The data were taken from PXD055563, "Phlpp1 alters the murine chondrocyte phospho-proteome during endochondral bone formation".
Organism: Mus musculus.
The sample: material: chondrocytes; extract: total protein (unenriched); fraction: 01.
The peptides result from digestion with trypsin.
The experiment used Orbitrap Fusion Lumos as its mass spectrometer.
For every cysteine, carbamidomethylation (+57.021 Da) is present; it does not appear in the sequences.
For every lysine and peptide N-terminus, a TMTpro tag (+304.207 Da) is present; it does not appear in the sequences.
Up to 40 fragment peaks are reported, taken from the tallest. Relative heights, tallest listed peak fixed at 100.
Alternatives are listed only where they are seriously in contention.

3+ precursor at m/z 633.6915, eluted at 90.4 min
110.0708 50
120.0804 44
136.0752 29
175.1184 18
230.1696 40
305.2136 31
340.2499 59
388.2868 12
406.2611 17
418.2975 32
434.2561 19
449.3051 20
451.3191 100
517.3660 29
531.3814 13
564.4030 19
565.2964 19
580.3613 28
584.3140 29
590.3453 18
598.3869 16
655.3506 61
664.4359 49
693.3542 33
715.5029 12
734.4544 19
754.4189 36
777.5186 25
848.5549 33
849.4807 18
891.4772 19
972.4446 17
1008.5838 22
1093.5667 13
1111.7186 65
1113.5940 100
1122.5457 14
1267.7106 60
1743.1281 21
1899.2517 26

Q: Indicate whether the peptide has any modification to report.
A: None to report.

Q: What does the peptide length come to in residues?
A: A total of 14 residues.

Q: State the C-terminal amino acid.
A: Arginine, symbol R.

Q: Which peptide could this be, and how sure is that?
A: LVFLACHVAPTNPR
Confidence in the match: 0.99
Other candidates: -

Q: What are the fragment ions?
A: 175.12 [y1 +R]; 584.31 [y5]; 655.35 [y6 +A]; 754.42 [y7 +V]; 891.48 [y8 +H]; 1122.55 [y10 +AC]; 418.30 [b1 +L]; 517.37 [b2 +V]; 664.44 [b3 +F]; 777.52 [b4 +L]; 848.55 [b5 +A]; 1008.58 [b6 +C]; 110.07 [imm H]; 120.08 [imm F]; 305.21 [cleaved tag]

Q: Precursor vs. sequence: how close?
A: The m/z should be 633.6913 in theory, so the error is +0.3 ppm.

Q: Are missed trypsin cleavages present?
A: None present.

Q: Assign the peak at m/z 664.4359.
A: The signal at m/z 664.4359 is annotated b3: the first 3 residues (LVF), charge 1+.

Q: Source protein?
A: DNA replication licensing factor MCM6 (Mcm6, P97311), residues 296 to 309.